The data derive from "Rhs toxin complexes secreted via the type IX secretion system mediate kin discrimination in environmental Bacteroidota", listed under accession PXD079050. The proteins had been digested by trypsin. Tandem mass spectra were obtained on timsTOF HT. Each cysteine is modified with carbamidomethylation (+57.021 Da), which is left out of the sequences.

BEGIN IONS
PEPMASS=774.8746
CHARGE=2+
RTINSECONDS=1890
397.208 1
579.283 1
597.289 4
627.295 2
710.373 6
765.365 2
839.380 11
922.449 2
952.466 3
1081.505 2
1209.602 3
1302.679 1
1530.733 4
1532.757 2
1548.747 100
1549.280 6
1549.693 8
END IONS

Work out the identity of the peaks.
397.21,y3
627.30,y5
839.38,y7
952.47,y8
1081.51,y9
1209.60,y10
597.29,b5
710.37,b6
922.45,b8
579.28,b5-H2O
1548.75,p

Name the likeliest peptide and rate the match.
[Gln->pyro-Glu]-QVEKELPDTEYSK, 99%

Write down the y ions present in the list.
y3, y5, y7, y8, y9 and y10.

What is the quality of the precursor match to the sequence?
By calculation the m/z is 774.8750, which means an error of -0.6 ppm.

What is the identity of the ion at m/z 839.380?
The ion y7 gives the peak at m/z 839.380; it corresponds to the last 7 residues (PDTEYSK), charge 1+.